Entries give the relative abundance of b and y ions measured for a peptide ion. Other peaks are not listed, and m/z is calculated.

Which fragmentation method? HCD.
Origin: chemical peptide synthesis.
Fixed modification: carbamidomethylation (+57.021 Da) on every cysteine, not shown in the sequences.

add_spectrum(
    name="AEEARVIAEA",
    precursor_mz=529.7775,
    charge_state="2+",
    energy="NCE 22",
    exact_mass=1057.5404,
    peaks={201.087: (100, "b2"), 485.254: (85, "b9(2+)"), 769.420: (59, "b7"), 840.457: (53, "b8"), 290.135: (36, "y3"), 858.468: (27, "y8"), 219.098: (25, "y2"), 420.732: (21, "b8(2+)"), 656.336: (13, "b6"), 969.500: (12, "b9"), 385.214: (11, "b7(2+)"), 729.425: (7, "y7"), 330.130: (6, "b3"), 403.219: (6, "y4"), 494.259: (6, "y9(2+)"), 557.268: (4, "b5"), 401.167: (3, "b4"), 502.287: (3, "y5"), 658.388: (3, "y6"), 328.672: (2, "b6(2+)"), 429.738: (2, "y8(2+)")}
)

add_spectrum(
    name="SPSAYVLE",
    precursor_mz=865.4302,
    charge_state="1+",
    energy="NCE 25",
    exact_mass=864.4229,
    peaks={605.293: (100, "b6"), 506.225: (62, "b5"), 718.377: (35, "b7"), 343.161: (17, "b4"), 261.145: (7, "y2"), 523.276: (7, "y4"), 185.092: (3, "b2"), 272.124: (3, "b3"), 360.213: (2, "y3"), 594.313: (2, "y5"), 778.398: (1, "y7")}
)

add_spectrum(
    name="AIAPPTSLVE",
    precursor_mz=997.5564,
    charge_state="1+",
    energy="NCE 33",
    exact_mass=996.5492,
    peaks={742.398: (100, "y7"), 638.351: (7, "b7"), 751.435: (7, "b8"), 645.345: (6, "y6"), 813.435: (4, "y8"), 850.503: (3, "b9"), 185.128: (2, "b2"), 256.166: (2, "b3"), 353.218: (2, "b4"), 450.271: (2, "b5"), 551.319: (2, "b6")}
)

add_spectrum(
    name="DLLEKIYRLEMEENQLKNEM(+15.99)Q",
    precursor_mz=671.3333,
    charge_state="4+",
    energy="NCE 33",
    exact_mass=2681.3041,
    peaks={147.076: (100, "y1"), 229.118: (44, "b2"), 767.403: (22, "b12(2+)"), 831.924: (18, "b13(2+)"), 342.202: (17, "b3"), 665.292: (17, "y5"), 888.945: (13, "b14(2+)"), 952.975: (12, "b15(2+)"), 637.361: (11, "b10(2+)"), 754.060: (11, "b18(3+)"), 778.376: (11, "y6"), 797.074: (10, "b19(3+)"), 294.112: (9, "y2"), 702.881: (8, "b11(2+)"), 471.245: (7, "b4"), 516.298: (6, "b8(2+)"), 1009.517: (5, "b16(2+)"), 599.340: (4, "b5"), 712.424: (4, "b6"), 846.086: (4, "b20(3+)"), 537.197: (2, "y4"), 572.840: (2, "b9(2+)"), 592.966: (2, "b14(3+)"), 635.652: (2, "b15(3+)"), 716.045: (2, "b17(3+)"), 856.433: (2, "y20(3+)"), 875.487: (2, "b7"), 389.692: (1, "y6(2+)")}
)

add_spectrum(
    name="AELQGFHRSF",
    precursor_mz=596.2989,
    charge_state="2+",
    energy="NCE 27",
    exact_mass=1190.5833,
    peaks={750.368: (100, "y6"), 496.259: (85, "y8(2+)"), 201.087: (53, "b2"), 878.427: (45, "y7"), 513.759: (36, "b9(2+)"), 546.278: (32, "y4"), 991.511: (25, "y8"), 409.219: (22, "y3"), 314.171: (19, "b3"), 439.717: (18, "y7(2+)"), 470.243: (17, "b8(2+)"), 560.780: (16, "y9(2+)"), 693.347: (16, "y5"), 166.086: (12, "y1"), 783.378: (8, "b7"), 1026.512: (8, "b9"), 253.118: (5, "y2"), 442.230: (5, "b4"), 499.251: (4, "b5"), 375.688: (3, "y6(2+)"), 646.320: (3, "b6"), 939.480: (3, "b8")}
)

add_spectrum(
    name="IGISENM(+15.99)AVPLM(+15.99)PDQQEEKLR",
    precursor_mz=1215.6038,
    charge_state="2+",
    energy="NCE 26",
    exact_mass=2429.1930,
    peaks={1499.752: (100, "y12"), 931.455: (41, "b9"), 1142.580: (27, "y9"), 930.500: (12, "y7"), 832.387: (8, "b8"), 965.972: (8, "y16(2+)"), 1074.009: (8, "y18(2+)"), 1288.628: (8, "b12"), 1598.821: (8, "y13"), 175.119: (4, "y1"), 545.341: (4, "y4"), 761.350: (4, "b7"), 1130.551: (4, "y19(2+)"), 1141.592: (4, "b11"), 1289.615: (4, "y10"), 1500.707: (4, "b14"), 1669.858: (4, "y14"), 416.298: (2, "y3")}
)